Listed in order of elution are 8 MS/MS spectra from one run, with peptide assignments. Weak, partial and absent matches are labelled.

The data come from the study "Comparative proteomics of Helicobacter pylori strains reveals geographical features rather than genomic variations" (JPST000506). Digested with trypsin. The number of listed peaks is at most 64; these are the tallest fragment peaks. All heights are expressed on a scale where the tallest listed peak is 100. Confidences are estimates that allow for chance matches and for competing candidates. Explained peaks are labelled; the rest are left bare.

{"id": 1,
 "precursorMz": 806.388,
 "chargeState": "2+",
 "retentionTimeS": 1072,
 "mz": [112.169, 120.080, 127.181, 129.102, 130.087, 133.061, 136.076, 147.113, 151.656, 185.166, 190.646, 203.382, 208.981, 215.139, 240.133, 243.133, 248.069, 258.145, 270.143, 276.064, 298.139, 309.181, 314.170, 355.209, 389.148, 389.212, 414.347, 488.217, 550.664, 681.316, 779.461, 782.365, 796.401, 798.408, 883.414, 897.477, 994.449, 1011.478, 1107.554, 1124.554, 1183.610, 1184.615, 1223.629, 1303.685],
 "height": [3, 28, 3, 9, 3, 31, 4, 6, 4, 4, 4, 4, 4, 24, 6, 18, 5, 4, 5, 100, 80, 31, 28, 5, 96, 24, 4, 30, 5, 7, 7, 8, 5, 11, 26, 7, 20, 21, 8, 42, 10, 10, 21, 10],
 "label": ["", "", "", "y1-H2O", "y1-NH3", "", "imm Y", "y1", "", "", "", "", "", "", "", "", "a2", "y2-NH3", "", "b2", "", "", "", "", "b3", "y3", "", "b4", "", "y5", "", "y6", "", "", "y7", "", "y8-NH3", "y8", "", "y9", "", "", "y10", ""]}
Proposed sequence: DC[Carbamidomethyl]LVIQTTYENQK, 0.99

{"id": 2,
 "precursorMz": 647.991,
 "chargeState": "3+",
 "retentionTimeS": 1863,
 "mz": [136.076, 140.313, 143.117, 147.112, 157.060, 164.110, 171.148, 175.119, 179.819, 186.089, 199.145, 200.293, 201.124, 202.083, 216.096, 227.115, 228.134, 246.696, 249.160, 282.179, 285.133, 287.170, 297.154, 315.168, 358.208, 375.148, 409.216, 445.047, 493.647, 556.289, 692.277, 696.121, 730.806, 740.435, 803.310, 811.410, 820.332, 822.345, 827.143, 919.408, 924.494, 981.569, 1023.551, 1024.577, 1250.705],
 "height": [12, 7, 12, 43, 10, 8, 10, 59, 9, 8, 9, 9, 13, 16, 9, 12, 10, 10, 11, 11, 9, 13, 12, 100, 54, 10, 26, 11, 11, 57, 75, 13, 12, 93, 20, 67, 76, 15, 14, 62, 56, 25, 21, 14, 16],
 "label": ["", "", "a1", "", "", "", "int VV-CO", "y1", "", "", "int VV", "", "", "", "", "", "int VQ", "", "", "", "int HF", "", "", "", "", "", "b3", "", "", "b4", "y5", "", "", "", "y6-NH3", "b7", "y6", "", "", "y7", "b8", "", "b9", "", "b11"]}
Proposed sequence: [Carbamidomethyl]-ITHFPTGIVVQC[Carbamidomethyl]QNDR, 0.35 or ITH[Carbamidomethyl]FPTGIVVQC[Carbamidomethyl]QNDR, 0.35

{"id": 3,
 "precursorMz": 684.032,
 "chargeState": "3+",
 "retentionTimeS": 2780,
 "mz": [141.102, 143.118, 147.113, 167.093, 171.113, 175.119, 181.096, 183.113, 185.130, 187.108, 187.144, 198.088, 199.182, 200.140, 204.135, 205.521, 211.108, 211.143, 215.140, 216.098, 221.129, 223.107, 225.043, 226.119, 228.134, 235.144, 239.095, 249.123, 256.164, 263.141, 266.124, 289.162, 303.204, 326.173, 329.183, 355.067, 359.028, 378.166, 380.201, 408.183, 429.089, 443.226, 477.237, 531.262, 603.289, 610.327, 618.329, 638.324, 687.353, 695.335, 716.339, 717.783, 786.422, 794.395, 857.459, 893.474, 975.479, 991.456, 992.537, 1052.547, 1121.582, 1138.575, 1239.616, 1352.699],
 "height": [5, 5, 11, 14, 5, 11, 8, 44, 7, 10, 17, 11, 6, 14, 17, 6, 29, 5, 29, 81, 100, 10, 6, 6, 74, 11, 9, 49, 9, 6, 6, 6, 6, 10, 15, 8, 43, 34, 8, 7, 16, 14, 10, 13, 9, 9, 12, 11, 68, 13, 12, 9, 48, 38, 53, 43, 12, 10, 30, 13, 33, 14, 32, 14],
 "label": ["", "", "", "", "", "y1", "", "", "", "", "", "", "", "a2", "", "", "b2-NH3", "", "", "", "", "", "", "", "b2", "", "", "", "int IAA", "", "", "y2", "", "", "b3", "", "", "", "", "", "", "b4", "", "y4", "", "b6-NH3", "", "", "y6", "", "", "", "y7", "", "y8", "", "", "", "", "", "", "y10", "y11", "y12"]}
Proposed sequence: INTNIAALTSH[Carbamidomethyl]AVGVQNNR, 0.75

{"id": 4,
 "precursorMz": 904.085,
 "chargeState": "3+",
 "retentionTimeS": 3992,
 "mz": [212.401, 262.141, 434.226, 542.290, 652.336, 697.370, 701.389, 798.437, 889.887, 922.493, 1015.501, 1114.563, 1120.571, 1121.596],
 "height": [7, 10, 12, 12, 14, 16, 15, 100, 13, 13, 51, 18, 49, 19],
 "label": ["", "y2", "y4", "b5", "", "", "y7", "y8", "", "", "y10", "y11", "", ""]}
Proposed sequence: LNSNIYNTGDC[Carbamidomethyl]TGSVVGC[Carbamidomethyl]PPGLTAN[Deamidated]K, 0.90

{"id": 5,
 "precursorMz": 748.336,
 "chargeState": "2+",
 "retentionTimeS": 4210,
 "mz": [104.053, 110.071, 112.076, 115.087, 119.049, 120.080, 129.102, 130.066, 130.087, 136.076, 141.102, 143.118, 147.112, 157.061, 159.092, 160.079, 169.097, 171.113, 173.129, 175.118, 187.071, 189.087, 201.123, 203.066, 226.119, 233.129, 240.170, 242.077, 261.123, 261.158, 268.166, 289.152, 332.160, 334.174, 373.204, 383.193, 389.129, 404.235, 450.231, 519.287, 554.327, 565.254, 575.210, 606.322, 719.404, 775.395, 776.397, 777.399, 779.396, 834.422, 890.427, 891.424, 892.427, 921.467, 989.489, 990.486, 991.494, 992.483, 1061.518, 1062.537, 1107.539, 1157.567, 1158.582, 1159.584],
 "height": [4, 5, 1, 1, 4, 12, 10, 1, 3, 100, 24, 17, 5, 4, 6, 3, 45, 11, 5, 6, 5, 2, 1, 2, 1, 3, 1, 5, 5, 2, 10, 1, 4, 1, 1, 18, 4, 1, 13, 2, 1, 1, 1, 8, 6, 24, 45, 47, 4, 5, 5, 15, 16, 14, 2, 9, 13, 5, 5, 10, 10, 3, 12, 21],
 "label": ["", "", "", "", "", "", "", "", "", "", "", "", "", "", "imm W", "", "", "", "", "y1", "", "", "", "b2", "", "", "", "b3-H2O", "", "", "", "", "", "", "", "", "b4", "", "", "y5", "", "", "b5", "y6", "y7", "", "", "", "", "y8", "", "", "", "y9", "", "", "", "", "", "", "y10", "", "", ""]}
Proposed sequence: N[Deamidated]SGEWSDLSSSVAR, 0.90

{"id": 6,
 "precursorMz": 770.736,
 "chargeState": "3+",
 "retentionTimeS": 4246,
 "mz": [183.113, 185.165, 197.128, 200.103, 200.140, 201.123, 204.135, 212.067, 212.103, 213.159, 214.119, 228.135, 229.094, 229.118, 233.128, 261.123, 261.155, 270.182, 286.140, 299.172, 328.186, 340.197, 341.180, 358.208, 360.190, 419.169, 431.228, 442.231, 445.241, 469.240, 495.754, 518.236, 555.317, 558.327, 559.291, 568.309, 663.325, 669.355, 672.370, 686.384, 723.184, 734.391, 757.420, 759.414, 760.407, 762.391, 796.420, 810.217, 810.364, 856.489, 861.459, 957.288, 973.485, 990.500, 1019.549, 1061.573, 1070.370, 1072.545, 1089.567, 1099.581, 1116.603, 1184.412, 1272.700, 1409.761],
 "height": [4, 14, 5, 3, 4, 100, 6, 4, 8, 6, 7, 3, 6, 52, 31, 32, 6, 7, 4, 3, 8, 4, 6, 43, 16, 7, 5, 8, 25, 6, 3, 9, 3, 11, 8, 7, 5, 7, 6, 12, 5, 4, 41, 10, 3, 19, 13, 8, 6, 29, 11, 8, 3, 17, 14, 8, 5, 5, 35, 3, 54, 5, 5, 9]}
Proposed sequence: no peptide assigned

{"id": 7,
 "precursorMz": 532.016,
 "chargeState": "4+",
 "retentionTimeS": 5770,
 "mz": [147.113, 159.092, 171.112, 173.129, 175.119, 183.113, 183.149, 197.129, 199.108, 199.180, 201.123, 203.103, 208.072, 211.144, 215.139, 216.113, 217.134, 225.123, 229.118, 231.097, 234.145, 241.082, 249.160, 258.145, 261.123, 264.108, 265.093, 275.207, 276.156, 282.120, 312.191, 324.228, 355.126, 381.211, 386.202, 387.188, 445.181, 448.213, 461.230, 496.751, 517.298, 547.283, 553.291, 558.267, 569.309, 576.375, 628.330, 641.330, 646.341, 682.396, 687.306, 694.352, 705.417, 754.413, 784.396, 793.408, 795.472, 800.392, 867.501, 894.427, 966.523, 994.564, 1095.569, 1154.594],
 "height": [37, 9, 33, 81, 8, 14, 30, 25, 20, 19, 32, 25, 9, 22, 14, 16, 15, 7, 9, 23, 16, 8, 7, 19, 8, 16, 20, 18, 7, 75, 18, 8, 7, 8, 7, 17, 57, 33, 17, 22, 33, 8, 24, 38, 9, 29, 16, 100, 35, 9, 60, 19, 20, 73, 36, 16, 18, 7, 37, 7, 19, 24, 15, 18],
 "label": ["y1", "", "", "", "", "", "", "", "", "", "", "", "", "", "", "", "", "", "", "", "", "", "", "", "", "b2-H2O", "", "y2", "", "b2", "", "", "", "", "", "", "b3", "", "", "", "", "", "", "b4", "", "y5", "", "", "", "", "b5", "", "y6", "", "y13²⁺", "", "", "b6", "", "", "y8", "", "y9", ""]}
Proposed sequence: [Carbamidomethyl]-SHYIELTEENFESTIKK, 0.60 or SH[Carbamidomethyl]YIELTEENFESTIKK, 0.15

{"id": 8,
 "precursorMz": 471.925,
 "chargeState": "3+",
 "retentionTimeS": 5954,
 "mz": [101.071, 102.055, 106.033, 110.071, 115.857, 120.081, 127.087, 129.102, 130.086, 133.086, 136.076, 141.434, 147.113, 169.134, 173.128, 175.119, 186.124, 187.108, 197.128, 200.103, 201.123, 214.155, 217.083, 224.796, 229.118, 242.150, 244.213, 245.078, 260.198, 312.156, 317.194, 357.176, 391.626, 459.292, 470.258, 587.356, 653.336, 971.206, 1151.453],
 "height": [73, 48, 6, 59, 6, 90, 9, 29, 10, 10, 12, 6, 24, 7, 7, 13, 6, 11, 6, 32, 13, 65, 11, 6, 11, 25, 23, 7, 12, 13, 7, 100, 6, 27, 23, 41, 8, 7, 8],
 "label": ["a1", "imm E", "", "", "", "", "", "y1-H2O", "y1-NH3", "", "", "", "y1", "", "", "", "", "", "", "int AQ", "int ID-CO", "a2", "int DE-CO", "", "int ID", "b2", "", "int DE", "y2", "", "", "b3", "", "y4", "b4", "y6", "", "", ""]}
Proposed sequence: [Carbamidomethyl]-AIDLIDEGAAQLK, 0.70